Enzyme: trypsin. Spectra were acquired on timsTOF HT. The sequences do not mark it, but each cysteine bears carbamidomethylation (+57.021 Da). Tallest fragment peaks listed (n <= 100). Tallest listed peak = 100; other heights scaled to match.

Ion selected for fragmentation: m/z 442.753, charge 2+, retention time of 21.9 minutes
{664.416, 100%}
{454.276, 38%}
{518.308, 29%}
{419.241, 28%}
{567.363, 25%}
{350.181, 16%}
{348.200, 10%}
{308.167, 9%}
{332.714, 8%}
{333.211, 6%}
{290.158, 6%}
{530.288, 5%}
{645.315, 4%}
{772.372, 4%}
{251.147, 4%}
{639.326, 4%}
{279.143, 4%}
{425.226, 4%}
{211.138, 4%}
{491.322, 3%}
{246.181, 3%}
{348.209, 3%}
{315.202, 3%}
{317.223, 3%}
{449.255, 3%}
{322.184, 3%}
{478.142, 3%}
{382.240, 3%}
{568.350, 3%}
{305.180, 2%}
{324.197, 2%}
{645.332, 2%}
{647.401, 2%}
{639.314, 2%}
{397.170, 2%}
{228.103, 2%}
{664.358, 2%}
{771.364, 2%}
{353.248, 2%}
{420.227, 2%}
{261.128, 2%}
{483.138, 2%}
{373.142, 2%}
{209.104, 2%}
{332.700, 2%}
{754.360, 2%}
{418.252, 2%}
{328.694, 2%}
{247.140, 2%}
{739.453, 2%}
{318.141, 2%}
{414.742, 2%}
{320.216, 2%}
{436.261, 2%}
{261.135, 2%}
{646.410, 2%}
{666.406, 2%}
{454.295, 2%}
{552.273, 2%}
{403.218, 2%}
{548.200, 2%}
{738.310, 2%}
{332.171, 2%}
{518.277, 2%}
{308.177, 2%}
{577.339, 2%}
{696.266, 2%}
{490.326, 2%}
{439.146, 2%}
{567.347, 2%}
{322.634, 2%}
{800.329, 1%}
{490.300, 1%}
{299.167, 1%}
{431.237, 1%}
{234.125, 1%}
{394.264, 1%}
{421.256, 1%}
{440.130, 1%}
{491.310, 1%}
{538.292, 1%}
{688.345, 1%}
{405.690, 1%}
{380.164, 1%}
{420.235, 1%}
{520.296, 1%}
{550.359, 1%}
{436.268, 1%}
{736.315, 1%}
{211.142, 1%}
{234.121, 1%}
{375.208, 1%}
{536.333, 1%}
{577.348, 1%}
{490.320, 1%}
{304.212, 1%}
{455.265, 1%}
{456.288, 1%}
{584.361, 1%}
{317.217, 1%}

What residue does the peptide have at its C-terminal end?
Lysine [K].

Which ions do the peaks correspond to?
246.181: y2+; 317.217: y3+; 454.276: y4+; 567.363: y5+; 664.416: y6+; 332.714: y6++; 318.141: b3+; 431.237: b4+; 639.326: b6+; 436.268: y4-H2O+; 324.197: y6-NH3++; 209.104: internal-HA; 419.241: internal-PIHA; 421.256: internal-IHAV; 518.308: internal-PIHAV

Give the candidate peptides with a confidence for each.
- GYPIHAVK	fairly confident